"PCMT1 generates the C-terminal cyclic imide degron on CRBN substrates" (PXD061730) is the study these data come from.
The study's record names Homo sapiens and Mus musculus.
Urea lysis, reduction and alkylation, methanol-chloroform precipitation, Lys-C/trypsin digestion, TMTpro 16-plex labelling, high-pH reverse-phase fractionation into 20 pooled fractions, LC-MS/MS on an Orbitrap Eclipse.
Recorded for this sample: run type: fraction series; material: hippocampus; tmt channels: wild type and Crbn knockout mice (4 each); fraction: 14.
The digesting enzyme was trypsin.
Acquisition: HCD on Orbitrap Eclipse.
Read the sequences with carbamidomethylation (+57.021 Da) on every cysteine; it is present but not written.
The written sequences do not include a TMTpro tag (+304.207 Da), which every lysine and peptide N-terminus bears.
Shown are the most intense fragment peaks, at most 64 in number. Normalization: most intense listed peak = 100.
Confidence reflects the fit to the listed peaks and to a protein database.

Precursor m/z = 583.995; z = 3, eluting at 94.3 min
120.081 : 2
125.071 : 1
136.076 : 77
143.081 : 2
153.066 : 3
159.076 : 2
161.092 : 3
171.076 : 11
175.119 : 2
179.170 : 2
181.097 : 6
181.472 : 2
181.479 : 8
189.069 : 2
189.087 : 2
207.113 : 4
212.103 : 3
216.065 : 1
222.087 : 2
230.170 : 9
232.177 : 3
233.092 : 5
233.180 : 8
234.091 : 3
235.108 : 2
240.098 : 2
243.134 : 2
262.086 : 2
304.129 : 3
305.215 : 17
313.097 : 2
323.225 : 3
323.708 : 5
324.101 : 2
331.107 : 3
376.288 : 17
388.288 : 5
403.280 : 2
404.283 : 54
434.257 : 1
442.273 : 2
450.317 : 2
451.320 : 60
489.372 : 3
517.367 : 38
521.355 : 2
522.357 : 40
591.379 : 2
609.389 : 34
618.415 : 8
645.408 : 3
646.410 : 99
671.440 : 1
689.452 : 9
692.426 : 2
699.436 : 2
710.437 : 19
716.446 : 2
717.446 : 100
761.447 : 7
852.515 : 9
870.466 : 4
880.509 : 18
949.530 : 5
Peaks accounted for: 451.320 is y1 +K, 522.357 is y2 +A, 609.389 is y3 +S, 710.437 is y4 +T, 870.466 is y5 +C, 404.283 is b1 +V, 517.367 is b2 +I, 646.410 is b3 +E, 717.446 is b4 +A, 880.509 is b5 +Y, 591.379 is y3-H2O, 692.426 is y4-H2O, 699.436 is b4-H2O, 376.288 is a1, 489.372 is a2, 618.415 is a3, 689.452 is a4, 852.515 is a5, 159.076 is internal SA, 161.092 is internal TS-CO, 171.076 is internal TS-H2O, 189.087 is internal TS, 207.113 is internal AY-CO, 234.091 is internal CT-CO, 235.108 is internal AY, 243.134 is internal IE, 262.086 is internal CT, 324.101 is internal YC, 136.076 is imm. Y, 305.215 is cleaved tag
Best hit: VIEAYCTSAK (very strong, 99%)
Mods: only the fixed ones; Chemical formula: C65[13C]14H130N14[15N]4O23S; Bonds covered: 9 of 9; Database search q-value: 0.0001; Observed mass: 1748.963 Da; Order not fixed by the main ion series: none